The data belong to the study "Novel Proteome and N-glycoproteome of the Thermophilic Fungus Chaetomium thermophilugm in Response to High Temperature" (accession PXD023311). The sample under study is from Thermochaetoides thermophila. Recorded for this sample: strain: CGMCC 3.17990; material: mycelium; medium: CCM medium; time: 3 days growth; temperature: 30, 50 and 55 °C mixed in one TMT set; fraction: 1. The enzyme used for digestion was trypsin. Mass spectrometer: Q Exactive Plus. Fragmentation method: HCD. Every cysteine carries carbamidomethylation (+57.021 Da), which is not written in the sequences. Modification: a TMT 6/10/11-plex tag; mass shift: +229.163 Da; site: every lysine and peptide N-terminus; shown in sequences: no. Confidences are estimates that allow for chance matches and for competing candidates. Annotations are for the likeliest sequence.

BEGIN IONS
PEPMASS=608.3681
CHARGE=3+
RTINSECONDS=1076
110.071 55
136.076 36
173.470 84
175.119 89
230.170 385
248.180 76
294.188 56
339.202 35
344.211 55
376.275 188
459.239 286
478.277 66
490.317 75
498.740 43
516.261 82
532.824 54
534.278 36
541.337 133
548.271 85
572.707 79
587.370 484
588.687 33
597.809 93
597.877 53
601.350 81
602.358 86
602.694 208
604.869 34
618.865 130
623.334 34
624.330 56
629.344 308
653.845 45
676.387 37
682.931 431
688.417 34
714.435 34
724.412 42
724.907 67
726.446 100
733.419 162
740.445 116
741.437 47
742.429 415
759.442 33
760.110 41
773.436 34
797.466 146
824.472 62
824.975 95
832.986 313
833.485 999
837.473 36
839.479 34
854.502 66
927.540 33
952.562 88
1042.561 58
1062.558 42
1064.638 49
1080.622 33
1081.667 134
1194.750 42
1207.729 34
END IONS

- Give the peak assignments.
  587.370 y_3, 682.931 y_10²⁺, 742.429 b_5, 230.170 intact tag, 629.344 b_4, 459.239 b_2, 602.694 parent-NH3³⁺, 376.275 y_1, 1081.667 y_7, 541.337 y_7²⁺, 618.865 b_9²⁺, 740.445 y_11²⁺, 726.446 y_4-NH3, 952.562 b_7, 602.358 parent-H2O³⁺, 516.261 b_3, 601.350 a_4, 490.317 y_2, 724.907 b_11²⁺ M+1, 854.502 y_5-NH3, 294.188 y_3²⁺, 344.211 b_1, 532.824 y_7-NH3²⁺, 597.877 y_8²⁺, 1064.638 y_7-NH3, 724.412 b_11²⁺, 1194.750 y_8, 339.202 PLQ internal, 714.435 a_5, 839.479 b_6, 1080.622 b_8

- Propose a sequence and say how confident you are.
  NDGILPLQRPNK
Conf.: almost certain, 99%

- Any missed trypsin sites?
  Zero.

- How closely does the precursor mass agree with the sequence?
  Theoretical m/z 608.3683; mass error -0.3 ppm.

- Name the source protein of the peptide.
  Beta-glucosidase cel3A (CTHT_0064940, G0SG40, Chaetomium thermophilum), residues 362 to 373.

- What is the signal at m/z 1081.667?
  At m/z 1081.667: y_7, corresponding to the last 7 residues (PLQRPNK), charge 1+.